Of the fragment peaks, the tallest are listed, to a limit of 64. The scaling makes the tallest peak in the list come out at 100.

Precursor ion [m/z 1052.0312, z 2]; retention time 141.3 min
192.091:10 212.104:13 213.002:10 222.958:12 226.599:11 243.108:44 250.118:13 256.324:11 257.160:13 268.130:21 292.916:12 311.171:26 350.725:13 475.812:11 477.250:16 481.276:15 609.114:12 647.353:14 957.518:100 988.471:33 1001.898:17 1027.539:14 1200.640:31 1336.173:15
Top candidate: NGAFDPSTIGSVPNVGLMAQK (high)
Modified residues: none; Chemical formula: C91H147N25O30S; Calculated monoisotopic mass: 2102.0466 Da; Mass error: +0.6 ppm; Explained intensity: 56%; Backbone bonds with an ion: 5 of 20; From protein: Isocitrate dehydrogenase [NADP] (icd, Q8KFH5); Organism: Chlorobaculum tepidum; Observed mass: 2102.048 Da; Stretches of unproven order: N1-A3, F4-I9, G10-V12, P13-V15, G16-L17, M18-K21
Fragment ions:
192.091 10 unassigned
212.104 13 int. PN
213.002 10 unassigned
222.958 12 unassigned
226.599 11 unassigned
243.108 44 b3
250.118 13 unassigned
256.324 11 unassigned
257.160 13 y2-H2O
268.130 21 unassigned
292.916 12 unassigned
311.171 26 int. VPN
350.725 13 unassigned
475.812 11 unassigned
477.250 16 y4
481.276 15 int. PNVGL
609.114 12 unassigned
647.353 14 y6
957.518 100 y9
988.471 33 unassigned
1001.898 17 unassigned
1027.539 14 unassigned
1200.640 31 y12
1336.173 15 unassigned

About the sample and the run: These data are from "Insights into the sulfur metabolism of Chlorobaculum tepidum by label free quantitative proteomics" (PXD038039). Sample species: Chlorobaculum tepidum TLS. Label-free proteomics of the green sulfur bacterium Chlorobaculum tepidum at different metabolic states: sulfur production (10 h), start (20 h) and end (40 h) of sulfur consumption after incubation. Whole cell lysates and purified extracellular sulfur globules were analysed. Sample conditions: material: whole cell lysate; time: 40 hours post incubation. The proteins underwent trypsin digestion. Fragmentation: HCD.